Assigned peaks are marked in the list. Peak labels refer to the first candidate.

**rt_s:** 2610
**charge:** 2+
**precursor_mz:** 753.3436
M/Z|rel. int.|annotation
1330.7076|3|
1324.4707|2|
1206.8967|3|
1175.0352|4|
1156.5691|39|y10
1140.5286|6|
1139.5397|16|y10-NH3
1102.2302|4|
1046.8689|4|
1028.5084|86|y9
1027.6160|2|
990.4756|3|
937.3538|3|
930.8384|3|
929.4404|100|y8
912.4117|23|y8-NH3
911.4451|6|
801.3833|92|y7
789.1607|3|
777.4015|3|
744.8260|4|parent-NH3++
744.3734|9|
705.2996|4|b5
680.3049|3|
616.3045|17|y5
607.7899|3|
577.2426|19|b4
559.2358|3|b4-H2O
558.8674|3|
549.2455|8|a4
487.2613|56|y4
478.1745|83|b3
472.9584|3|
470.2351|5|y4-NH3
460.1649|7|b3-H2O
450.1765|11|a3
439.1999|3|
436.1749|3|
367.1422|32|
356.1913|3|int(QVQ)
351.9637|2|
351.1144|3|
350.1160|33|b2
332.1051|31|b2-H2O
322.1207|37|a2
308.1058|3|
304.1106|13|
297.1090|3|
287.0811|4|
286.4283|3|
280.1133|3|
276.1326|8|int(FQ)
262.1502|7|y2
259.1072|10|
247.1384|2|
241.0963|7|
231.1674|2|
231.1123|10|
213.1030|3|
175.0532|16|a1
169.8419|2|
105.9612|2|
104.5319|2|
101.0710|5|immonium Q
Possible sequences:
#1 [Acetyl]-C[Carbamidomethyl]FQVQGQEPQSR | 0.99
Formula: C62H96N20O22S
Share of listed intensity explained: 80%
Protein match: C-type mannose receptor 2 (MRC2, Q9UBG0)
Location: 983-994
Protein's organism: Homo sapiens
Precursor neutral mass: 1504.673 Da
Stretches of unproven order: C1-F2, G6-Q7, P9-Q10, S11-R12

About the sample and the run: The sample is from Homo sapiens. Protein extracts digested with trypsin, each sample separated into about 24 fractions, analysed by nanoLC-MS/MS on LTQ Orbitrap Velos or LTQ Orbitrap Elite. Proteins were digested with trypsin. Fragmentation | HCD.